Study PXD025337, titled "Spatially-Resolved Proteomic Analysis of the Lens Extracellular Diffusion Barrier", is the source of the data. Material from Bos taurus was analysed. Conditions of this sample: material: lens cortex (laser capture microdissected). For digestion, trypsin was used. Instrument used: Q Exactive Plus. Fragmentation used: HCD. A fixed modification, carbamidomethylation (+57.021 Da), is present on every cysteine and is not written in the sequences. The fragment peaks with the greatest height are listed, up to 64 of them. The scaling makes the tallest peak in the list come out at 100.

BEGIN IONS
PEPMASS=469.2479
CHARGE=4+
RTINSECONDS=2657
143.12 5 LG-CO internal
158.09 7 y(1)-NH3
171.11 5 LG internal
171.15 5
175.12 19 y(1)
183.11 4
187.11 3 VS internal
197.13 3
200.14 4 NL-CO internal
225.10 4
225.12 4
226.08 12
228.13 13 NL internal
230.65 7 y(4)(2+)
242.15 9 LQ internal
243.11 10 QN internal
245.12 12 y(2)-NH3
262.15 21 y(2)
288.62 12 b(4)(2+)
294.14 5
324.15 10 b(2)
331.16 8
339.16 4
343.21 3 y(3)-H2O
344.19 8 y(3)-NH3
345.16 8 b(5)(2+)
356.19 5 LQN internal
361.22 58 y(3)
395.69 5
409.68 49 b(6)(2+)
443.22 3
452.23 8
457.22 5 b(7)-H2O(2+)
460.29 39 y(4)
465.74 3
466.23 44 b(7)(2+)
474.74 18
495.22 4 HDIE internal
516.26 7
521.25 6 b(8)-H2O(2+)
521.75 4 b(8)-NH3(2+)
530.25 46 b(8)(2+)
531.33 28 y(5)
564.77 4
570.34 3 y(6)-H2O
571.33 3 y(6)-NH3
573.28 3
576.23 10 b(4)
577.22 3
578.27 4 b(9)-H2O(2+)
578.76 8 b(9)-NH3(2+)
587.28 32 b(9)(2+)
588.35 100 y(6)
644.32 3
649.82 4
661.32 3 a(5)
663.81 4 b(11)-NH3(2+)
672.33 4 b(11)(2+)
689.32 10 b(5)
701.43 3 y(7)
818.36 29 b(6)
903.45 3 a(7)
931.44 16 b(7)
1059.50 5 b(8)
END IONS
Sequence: HWHDIELQNLGAVVSR (0.99)
Elemental formula: C83H128N26O24
Share of listed intensity explained: 86%
Backbone bonds with an ion: 13 of 15
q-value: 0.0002
Species: Bos taurus
Order taken from the database: H1-W2, H3-D4